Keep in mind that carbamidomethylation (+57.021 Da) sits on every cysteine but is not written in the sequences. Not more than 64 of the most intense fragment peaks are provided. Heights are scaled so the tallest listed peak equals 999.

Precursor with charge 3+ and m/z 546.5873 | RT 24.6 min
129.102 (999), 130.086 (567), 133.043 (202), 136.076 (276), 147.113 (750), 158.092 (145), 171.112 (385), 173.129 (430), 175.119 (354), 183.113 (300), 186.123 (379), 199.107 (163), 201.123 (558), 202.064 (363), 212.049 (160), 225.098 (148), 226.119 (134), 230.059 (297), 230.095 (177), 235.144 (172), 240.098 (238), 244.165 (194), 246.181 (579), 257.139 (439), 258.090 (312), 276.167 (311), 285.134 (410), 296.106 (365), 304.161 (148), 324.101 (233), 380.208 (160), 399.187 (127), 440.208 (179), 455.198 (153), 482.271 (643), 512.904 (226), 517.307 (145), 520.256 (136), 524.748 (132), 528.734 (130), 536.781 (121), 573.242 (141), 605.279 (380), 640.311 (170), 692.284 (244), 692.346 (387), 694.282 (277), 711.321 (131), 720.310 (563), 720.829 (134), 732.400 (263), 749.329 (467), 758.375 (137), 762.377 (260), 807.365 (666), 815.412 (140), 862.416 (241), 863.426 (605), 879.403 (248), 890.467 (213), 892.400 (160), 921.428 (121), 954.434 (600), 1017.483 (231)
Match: TPCYVTSHSETEVK
Estimated confidence: probable
Mods: only the fixed ones; Elemental formula: C69H108N18O26S; Monoisotopic mass: 1636.7403 Da; Precursor error: -0.1 ppm; Intensity explained: 26%; Backbone bonds with an ion: 7 of 13; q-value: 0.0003; Order not fixed by the main ion series: Y4-V5, T6-H8, S9-E12
Interpreted peaks: {"y1-H2O": 129.102, "y1-NH3": 130.086, "imm C(cam)": 133.043, "imm Y": 136.076, "y1": 147.113, "a2": 171.112, "b2": 199.107, "y2": 246.181, "y13+++": 512.904, "y11++": 640.311, "y6": 692.346, "y12-H2O++": 711.321, "y9": 1017.483}

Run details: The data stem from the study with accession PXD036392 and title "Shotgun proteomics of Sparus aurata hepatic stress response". The sample originates from Sparus aurata. Peptides were generated by digestion with trypsin. Acquisition instrument: Q Exactive.